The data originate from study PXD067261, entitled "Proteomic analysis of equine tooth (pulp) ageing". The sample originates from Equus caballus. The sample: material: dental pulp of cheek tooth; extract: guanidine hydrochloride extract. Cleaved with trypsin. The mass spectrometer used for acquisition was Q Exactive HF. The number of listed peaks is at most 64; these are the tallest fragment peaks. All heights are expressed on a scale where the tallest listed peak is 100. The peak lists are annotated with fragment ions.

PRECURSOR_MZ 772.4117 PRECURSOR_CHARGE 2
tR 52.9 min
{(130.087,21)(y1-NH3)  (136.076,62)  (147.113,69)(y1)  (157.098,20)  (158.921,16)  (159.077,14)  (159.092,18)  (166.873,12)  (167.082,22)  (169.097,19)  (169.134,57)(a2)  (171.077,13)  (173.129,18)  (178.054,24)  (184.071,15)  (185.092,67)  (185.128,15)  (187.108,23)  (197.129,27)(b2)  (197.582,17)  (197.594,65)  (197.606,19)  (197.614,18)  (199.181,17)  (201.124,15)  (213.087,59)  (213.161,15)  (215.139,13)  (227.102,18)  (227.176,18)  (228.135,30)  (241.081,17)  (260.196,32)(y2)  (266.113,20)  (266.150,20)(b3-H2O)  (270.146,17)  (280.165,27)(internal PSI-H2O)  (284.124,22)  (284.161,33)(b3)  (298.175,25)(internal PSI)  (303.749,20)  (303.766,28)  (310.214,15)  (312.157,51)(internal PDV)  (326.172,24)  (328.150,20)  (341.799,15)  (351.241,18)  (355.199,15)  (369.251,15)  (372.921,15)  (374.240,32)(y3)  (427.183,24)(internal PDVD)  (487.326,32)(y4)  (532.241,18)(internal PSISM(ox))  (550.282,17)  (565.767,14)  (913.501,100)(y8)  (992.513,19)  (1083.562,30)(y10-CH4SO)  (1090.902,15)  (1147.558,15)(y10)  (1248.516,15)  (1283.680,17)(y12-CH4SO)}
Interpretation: VPSISM(ox)PDVDLNLK
Estimated confidence: 90%
Formula: C67H114N16O23S
Monoisotopic mass: 1542.7963 Da
Precursor error: +8.1 ppm
Explained intensity: 39%
Backbone bonds with an ion: 8 of 13
Organism: Equus caballus